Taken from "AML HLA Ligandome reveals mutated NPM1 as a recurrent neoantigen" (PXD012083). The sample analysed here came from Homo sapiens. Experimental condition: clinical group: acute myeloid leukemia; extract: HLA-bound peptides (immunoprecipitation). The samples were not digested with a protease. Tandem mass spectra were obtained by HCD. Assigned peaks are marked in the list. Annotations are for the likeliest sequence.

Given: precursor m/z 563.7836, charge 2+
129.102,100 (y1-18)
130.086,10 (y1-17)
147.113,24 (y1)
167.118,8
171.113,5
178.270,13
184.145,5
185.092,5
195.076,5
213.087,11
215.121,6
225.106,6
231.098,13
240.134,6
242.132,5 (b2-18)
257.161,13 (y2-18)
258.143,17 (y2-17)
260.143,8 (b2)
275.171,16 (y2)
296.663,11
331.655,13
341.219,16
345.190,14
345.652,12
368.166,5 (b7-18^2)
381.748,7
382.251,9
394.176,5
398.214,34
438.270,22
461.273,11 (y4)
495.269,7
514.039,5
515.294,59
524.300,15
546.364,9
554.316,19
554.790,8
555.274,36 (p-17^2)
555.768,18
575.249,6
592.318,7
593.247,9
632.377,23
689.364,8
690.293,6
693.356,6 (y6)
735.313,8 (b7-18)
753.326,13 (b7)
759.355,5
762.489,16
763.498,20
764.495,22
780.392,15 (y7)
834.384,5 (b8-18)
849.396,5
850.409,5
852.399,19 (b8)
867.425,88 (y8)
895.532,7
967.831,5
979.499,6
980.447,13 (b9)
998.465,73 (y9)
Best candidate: KMSSMTSVQK (99%)
Calculated monoisotopic mass: 1125.5522 Da | Bonds covered: 8 of 9 | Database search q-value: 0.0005 | Species: Homo sapiens